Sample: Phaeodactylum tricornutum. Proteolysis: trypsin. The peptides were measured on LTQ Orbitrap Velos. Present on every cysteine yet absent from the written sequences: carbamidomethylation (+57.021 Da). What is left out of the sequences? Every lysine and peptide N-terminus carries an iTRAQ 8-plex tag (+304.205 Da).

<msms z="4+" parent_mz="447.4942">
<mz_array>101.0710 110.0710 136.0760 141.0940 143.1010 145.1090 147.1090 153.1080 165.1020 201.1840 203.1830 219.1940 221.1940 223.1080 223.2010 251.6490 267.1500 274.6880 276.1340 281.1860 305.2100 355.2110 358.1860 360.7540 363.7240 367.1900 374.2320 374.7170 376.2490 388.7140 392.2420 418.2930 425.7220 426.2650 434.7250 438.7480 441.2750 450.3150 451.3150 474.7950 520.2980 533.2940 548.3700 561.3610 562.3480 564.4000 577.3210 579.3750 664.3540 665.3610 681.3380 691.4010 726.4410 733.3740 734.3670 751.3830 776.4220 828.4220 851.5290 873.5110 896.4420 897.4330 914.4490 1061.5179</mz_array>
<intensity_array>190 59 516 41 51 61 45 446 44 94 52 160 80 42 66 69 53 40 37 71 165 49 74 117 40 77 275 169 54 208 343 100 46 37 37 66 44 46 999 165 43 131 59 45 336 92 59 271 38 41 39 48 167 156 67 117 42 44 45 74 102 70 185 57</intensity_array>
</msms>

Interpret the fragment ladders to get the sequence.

The precursor at m/z 447.4942, charge 4+, has a neutral mass of 1785.948 Da.

y ladder (C-terminus first), start = water + proton (19.018):
y1 451.3150: +432.2972 = K(+304.21)
y2 579.3750: +128.0600 = Q
y3 726.4410: +147.0660 = F
y4 873.5110: +147.0700 = F
Remaining mass between the last y ion and MH+: 913.44 = a gap, left open

For the b series, read from the N-terminus and start from a proton (1.007):
b1 392.2420: +391.2347 = S with the terminal +304.21
b2 520.2980: +128.0560 = Q
b3 577.3210: +57.0230 = G
b4 664.3540: +87.0330 = S
b5 751.3830: +87.0290 = S
b6 914.4490: +163.0660 = Y
b7 1061.5179: +147.0689 = F
Subtract the last b ion from the whole peptide (MH+, less water): 707.43 = a gap, left open

The match is the peptide SQGSSYFFQK. Its calculated mass is 1785.951 Da.

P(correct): 99%
Annotation: {"451.32": "y1", "579.38": "y2", "726.44": "y3", "363.72": "y3++", "873.51": "y4", "392.24": "b1", "520.30": "b2", "577.32": "b3", "664.35": "b4", "751.38": "b5", "914.45": "b6", "1061.52": "b7", "561.36": "y2-H2O", "562.35": "y2-NH3", "355.21": "y3-NH3++", "733.37": "b5-H2O", "734.37": "b5-NH3", "896.44": "b6-H2O", "276.13": "int(FQ)", "101.07": "Q immonium", "136.08": "Y immonium", "305.21": "cleaved tag"}